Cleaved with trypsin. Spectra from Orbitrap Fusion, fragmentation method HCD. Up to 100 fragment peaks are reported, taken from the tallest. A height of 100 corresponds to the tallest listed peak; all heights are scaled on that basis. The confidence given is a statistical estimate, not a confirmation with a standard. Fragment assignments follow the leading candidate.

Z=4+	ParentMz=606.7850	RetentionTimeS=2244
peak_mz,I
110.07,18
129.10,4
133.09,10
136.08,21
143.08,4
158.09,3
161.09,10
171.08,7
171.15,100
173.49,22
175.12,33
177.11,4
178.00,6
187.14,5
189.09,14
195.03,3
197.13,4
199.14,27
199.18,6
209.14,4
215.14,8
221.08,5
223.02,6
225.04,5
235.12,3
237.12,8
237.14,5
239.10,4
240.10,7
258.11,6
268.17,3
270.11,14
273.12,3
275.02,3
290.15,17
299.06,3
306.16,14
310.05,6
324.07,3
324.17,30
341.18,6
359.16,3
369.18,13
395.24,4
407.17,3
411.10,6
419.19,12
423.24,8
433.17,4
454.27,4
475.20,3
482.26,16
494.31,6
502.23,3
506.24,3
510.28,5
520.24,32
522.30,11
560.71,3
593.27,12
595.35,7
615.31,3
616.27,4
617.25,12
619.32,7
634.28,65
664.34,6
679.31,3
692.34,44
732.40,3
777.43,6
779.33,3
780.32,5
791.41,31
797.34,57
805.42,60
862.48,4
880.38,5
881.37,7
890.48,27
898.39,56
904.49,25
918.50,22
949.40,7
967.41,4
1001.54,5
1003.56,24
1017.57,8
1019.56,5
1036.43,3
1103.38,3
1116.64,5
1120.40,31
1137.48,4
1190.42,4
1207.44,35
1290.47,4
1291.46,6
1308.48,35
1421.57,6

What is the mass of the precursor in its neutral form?
The value is 2423.111 Da, the product of (m/z − 1.00728) and 4.

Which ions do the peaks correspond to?
- y1 +R, 175.12
- y2 +D, 290.15
- y3 +E, 419.19
- y4 +T, 520.24
- y5 +N, 634.28
- y6 +Y, 797.34
- y7 +T, 898.39
- y8 +C[Cysteinyl], 1120.40
- y8++, 560.71
- y9 +S, 1207.44
- y10 +T, 1308.48
- y11 +I, 1421.57
- b2 +VV, 199.14
- b5 +SVH, 522.30
- b8 +PGD, 791.41
- b9 +V, 890.48
- b10 +L, 1003.56
- b11 +I, 1116.64
- y1-NH3, 158.09
- y2-NH3, 273.12
- y4-H2O, 502.23
- y5-H2O, 616.27
- y5-NH3, 617.25
- y6-H2O, 779.33
- y6-NH3, 780.32
- y7-H2O, 880.38
- y7-NH3, 881.37
- y8-NH3, 1103.38
- y10-H2O, 1290.47
- y10-NH3, 1291.46
- b3-H2O, 268.17
- a2, 171.15
- a5, 494.31
- a9, 862.48
- int(TS-CO), 161.09
- int(TS-H2O), 171.08
- int(IT-CO), 187.14
- int(TS), 189.09
- int(IT-H2O), 197.13
- int(VH-CO), 209.14
- int(IT), 215.14
- int(HP), 235.12
- int(VH), 237.14
- int(PGD), 270.11
- int(SVH-H2O), 306.16
- int(SC[Cysteinyl]), 310.05
- int(C[Cysteinyl]T), 324.07
- int(SVH), 324.17
- int(PGDV), 369.18
- int(HPGD), 407.17
- int(TSC[Cysteinyl]), 411.10
- int(VSVH), 423.24
- int(PGDVL), 482.26
- int(PGDVLI), 595.35
- immonium H, 110.07
- immonium Y, 136.08

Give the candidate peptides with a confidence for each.
VVSVHPGDVLITSC[Cysteinyl]TYNTEDR (fairly confident)

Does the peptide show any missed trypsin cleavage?
No missed cleavages.

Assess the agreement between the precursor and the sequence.
Error in ppm: +0.5 (calculated m/z 606.7847).

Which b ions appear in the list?
b2, b5, b8, b9, b10 and b11.